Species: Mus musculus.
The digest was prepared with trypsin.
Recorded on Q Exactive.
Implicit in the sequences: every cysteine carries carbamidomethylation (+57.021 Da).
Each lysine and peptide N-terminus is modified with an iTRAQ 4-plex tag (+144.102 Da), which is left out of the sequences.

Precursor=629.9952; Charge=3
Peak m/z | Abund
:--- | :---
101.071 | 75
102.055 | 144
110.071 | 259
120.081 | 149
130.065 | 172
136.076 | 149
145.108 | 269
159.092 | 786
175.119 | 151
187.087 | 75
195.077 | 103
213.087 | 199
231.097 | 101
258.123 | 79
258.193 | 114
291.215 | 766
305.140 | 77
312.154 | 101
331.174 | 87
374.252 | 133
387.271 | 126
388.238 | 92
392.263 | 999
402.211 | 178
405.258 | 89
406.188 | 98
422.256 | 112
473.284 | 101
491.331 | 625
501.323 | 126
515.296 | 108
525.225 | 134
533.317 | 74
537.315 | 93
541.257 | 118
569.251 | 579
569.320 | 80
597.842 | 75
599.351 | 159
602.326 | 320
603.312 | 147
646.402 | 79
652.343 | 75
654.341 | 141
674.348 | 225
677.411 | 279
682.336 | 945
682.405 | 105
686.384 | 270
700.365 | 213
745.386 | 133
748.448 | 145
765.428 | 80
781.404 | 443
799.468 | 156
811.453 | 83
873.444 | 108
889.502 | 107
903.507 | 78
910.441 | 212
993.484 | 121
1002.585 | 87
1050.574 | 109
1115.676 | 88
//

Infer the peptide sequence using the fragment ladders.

Precursor: m/z 629.9952; charge: 3+; neutral mass: 1886.964 Da.

y ladder as read from the C-terminus, with water plus a proton (19.018) as the base:
y1 291.215: +272.197 = K(+144.10)
y2 392.263: +101.048 = T
y3 491.331: +99.068 = V
y4 677.411: +186.080 = W
y5 748.448: +71.037 = A
Delta (MH+ - last y): 1139.52 = an open gap

b ladder, starting at 1.007 for a proton, read from the N-terminus:
b1 305.140: +304.133 = C(+57.02) with the terminal +144.10
b2 406.188: +101.048 = T
b3 569.251: +163.063 = Y
b4 682.336: +113.085 = L/I
b5 781.404: +99.068 = V
b6 910.441: +129.037 = E

b 910.441 plus y 748.448 differs from the neutral mass plus two protons by 230.09 = possibly E + T, or M + V (order not shown)

Result: CTYLVE<gap 230.09>AWVTK, incomplete where a mass is shown. I and L are not distinguished.

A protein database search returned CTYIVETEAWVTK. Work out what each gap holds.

230.09 = TE (calculated 230.090)
Calculated mass 1886.969 Da; observed 1886.964 Da.

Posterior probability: 0.99
Peak labels:
m/z 291.22: y1+
m/z 392.26: y2+
m/z 491.33: y3+
m/z 677.41: y4+
m/z 748.45: y5+
m/z 305.14: b1+
m/z 406.19: b2+
m/z 569.25: b3+
m/z 682.34: b4+
m/z 781.40: b5+
m/z 910.44: b6+
m/z 374.25: y2-H2O+
m/z 993.48: b7-H2O+
m/z 541.26: a3+
m/z 654.34: a4+
m/z 213.09: int(ET-H2O)
m/z 231.10: int(ET)
m/z 258.12: int(AW)
m/z 102.06: immonium E
m/z 136.08: immonium Y
m/z 159.09: immonium W
m/z 145.11: intact tag